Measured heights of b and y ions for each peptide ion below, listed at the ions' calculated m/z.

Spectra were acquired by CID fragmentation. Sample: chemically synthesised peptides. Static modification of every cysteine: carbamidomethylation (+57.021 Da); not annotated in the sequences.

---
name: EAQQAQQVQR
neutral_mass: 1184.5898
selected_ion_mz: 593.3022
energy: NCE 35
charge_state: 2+
mz_values: [175.119, 201.087, 303.178, 329.146, 329.685, 402.246, 429.233, 457.204, 493.262, 528.241, 530.305, 656.300, 658.363, 729.400, 784.358, 857.459, 883.427, 985.517, 1011.485]
intensity_values: [219, 62, 797, 78, 31, 688, 156, 94, 781, 266, 1000, 203, 781, 875, 47, 344, 234, 625, 422]
annotation: ["y1", "b2", "y2", "b3", "y5²⁺", "y3", "y7²⁺", "b4", "y8²⁺", "b5", "y4", "b6", "y5", "y6", "b7", "y7", "b8", "y8", "b9"]

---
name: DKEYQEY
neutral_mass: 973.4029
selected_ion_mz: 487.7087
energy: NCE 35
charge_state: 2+
mz_values: [182.081, 244.129, 268.621, 311.124, 332.650, 373.172, 397.172, 430.195, 439.182, 536.235, 602.246, 664.294, 731.288, 793.336]
intensity_values: [620, 150, 40, 220, 20, 120, 360, 50, 250, 320, 90, 540, 410, 1000]
annotation: ["y1", "b2", "b4²⁺", "y2", "b5²⁺", "b3", "b6²⁺", "y6²⁺", "y3", "b4", "y4", "b5", "y5", "b6"]

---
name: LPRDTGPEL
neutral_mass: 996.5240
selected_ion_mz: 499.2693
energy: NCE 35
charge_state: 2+
mz_values: [358.197, 367.245, 369.201, 415.219, 433.722, 442.727, 482.272, 516.266, 583.320, 640.341, 787.394, 866.437, 884.447]
intensity_values: [70, 10, 70, 30, 1000, 170, 50, 20, 50, 150, 30, 130, 40]
annotation: ["y3", "b3", "b7²⁺", "y4", "b8²⁺", "y8²⁺", "b4", "y5", "b5", "b6", "y7", "b8", "y8"]

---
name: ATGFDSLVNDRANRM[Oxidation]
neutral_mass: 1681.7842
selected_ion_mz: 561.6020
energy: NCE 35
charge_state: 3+
mz_values: [173.092, 377.182, 446.706, 492.209, 496.241, 552.783, 596.299, 653.812, 727.346, 755.857, 806.381]
intensity_values: [20, 10, 40, 10, 100, 20, 140, 290, 70, 1000, 10]
annotation: ["b2", "b4", "y7²⁺", "b5", "y8²⁺", "y9²⁺", "y10²⁺", "y11²⁺", "y12²⁺", "y13²⁺", "y14²⁺"]